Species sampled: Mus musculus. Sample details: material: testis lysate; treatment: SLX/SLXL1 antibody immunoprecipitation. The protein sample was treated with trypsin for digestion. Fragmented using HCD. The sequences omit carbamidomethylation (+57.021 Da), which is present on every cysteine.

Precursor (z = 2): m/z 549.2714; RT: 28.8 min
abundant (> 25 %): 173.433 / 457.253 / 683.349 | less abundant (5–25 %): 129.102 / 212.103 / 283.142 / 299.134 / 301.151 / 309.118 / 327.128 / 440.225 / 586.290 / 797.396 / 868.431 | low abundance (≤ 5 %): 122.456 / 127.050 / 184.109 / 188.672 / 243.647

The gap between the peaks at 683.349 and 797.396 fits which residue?
For a gap of 114.047, the match is asparagine (N), with residue mass 114.043.

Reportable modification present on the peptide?
No modification to report.

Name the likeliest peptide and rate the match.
{"GTAANPEPANR": 0.99}

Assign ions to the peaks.
457.253 -> y4, 683.349 -> y6, 797.396 -> y7, 868.431 -> y8, 301.151 -> b4, 440.225 -> y4-NH3, 212.103 -> b3-H2O, 283.142 -> b4-H2O